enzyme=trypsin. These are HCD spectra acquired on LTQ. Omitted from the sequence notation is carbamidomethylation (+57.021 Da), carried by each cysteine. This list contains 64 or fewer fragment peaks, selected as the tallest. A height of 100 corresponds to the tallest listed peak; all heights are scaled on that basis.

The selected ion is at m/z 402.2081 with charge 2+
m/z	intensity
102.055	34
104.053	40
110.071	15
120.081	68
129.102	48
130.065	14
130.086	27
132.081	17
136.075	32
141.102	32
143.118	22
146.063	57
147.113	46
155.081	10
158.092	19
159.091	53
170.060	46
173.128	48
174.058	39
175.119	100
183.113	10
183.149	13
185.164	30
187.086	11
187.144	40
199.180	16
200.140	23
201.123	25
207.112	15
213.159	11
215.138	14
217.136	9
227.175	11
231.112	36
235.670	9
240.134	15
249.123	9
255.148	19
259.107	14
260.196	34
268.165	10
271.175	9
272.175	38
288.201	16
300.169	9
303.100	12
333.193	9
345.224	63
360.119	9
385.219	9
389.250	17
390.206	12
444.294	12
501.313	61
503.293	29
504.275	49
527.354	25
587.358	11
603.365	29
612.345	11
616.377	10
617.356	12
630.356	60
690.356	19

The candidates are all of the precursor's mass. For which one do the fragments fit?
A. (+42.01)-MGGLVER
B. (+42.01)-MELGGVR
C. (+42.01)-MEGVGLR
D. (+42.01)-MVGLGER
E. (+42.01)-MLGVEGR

(+42.01)-MEGVGLR (C). Totals of matched b and y ions: 3 for A, 5 for B, 9 for C, 3 for D and 3 for E.

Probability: 0.99
Peak labels: 102.055: imm(E); 104.053: imm(M); 146.063: a1; 158.092: y1-NH3; 174.058: b1; 175.119: y1; 271.175: y2-NH3; 288.201: y2; 303.100: b2; 345.224: y3; 360.119: b3; 444.294: y4; 501.313: y5; 612.345: y6-H2O; 630.356: y6